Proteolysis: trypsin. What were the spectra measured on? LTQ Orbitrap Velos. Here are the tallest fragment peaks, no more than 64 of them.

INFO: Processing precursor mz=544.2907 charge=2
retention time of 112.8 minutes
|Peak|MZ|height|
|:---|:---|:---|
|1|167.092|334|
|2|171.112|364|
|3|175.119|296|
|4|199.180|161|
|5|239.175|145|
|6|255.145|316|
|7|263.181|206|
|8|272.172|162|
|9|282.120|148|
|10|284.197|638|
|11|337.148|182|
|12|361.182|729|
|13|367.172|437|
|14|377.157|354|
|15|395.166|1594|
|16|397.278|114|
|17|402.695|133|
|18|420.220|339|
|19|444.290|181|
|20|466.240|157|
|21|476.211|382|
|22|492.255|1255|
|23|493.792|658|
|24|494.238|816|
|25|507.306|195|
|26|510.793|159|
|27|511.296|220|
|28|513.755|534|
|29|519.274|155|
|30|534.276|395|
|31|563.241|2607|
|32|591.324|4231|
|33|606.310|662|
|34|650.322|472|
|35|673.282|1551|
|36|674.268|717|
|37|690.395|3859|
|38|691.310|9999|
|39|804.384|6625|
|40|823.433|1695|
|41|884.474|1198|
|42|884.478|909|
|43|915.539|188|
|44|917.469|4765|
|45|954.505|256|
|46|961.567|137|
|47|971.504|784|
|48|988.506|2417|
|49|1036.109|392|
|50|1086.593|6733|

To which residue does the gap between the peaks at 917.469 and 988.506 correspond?
The spacing comes out at 71.037. That corresponds to alanine (A), residue mass 71.037.

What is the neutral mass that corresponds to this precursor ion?
The calculation (m/z − 1.00728) × 2 returns 1086.567 Da.

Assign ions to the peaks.
y1: 175.119
y3: 361.182
y4: 476.211
y5: 563.241
y7: 804.384
y7^2+: 402.695
y8: 917.469
y9: 988.506
b2: 171.112
b3: 284.197
b4: 397.278
y6-18: 673.282
y6-17: 674.268
y6-18^2+: 337.148

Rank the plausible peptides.
VALLQSDGER
Estimated confidence: 99%
Alternatives: none

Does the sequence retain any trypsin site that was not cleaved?
No missed sites.